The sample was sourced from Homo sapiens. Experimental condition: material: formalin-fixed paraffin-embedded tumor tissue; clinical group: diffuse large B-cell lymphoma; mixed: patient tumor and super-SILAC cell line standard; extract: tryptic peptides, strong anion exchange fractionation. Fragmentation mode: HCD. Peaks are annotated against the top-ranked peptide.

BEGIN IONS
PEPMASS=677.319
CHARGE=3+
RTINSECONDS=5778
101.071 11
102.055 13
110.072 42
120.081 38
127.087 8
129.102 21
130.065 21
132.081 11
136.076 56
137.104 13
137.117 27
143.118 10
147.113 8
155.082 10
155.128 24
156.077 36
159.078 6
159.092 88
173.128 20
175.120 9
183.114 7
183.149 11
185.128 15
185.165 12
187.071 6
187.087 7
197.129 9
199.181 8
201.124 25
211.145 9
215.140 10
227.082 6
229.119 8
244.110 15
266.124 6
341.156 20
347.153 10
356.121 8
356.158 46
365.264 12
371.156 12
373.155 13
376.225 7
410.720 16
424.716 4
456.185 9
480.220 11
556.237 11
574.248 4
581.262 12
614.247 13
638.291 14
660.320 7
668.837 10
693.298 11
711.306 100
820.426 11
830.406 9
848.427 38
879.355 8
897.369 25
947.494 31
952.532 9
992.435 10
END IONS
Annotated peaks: y1 +H (156.08), y3 +GQ (341.16), y4 +N[Deamidated] (456.19), y6 +GT (614.25), y7 +P (711.31), y7^2 (356.16), y9 +GE (897.37), b4 (480.22), b5 +T (581.26), b6 +G (638.29), b8 +PI (848.43), b8^2 (424.72), b9 +V (947.49), b12^2 +WGE (660.32), y2-H2O (266.12), y7-H2O (693.30), y7-H2O^2 (347.15), y9-H2O (879.36), b8-H2O (830.41), a8 (820.43), int. GP-CO (127.09), int. GP (155.08), int. TG (159.08), int. PI-CO (183.15), int. GE (187.07), int. PI (211.15), int. WG (244.11), int. PGTN[Deamidated] (371.16), int. PGTN[Deamidated]GQ (556.24), immonium Q (101.07), immonium E (102.06), immonium H (110.07), immonium W (159.09)
Possible sequences:
1) VDHQTGPIVWGEPGTN[Deamidated]GQH	confident, 99%
PTMs: deamidation on N16
Chemical formula: C88H128N26O30
Protein's organism: Homo sapiens
Neutral mass: 2028.935 Da